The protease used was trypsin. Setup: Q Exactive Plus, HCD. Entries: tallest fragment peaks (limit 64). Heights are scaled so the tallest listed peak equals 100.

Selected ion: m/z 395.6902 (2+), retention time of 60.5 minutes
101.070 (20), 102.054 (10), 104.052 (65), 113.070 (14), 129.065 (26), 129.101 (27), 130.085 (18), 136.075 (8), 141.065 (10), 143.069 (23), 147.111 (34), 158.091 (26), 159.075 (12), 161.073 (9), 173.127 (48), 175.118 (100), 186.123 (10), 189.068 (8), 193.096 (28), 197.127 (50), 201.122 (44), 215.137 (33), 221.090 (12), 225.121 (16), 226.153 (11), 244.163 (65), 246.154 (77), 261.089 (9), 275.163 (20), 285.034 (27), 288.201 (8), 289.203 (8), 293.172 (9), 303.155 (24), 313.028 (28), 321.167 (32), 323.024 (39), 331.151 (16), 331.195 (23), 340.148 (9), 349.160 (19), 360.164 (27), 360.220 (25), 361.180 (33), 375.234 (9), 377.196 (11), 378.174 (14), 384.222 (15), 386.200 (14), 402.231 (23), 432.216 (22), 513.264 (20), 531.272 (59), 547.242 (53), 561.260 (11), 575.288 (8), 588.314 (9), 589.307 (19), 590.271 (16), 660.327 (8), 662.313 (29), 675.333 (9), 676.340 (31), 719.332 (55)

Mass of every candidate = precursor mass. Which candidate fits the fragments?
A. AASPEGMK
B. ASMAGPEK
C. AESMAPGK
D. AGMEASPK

Choice D (AGMEASPK). Match counts for b and y ions: 3 for A, 3 for B, 2 for C and 8 for D.

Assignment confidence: 99%
Assigned peaks:
- a2, 101.070
- immonium E, 102.054
- immonium M, 104.052
- b2, 129.065
- y1-18, 129.101
- y1-17, 130.085
- y1, 147.111
- y2-18, 226.153
- y2, 244.163
- y3, 331.195
- y4-18, 384.222
- y4, 402.231
- y5-18, 513.264
- y5, 531.272
- y6, 662.313
- y7, 719.332